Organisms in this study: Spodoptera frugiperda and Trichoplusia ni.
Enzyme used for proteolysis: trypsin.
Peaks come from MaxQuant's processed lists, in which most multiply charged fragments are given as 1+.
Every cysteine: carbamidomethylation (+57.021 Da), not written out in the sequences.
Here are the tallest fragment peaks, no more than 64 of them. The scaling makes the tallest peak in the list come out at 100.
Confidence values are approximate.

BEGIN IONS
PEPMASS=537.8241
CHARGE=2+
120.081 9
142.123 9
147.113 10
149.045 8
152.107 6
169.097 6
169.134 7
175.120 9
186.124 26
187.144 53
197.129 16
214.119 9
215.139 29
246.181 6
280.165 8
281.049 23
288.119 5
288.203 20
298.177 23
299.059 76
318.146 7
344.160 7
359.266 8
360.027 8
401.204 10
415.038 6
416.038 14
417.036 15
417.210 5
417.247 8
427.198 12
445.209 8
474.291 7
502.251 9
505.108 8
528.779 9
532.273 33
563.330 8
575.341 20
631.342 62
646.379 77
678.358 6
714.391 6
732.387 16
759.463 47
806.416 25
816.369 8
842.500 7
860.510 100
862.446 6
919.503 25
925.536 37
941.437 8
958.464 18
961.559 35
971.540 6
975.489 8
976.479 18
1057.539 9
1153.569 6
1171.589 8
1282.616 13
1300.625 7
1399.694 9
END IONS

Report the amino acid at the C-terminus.
The residue is lysine (K).

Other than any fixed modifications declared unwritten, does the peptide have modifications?
Negative.

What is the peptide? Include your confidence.
LTTLATDIVK [99%]

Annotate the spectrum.
y8 = 860.510, y6 = 646.379, a2 = 187.144, y7 = 759.463, y9 = 961.559, b2 = 215.139, b3-H2O = 298.177, y5 = 575.341, b2-H2O = 197.129, int LATD = 401.204, y1 = 147.113, y3 = 359.266, y8-H2O = 842.500, y4 = 474.291, y2 = 246.181, int ATD = 288.119

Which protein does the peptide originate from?
Uncharacterized protein LOC113494676 isoform X1 (LOC113494676, A0A7E5VKP1, Trichoplusia ni), residues 244 to 253.

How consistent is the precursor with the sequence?
Theory gives m/z 537.8239; the error is then +0.4 ppm.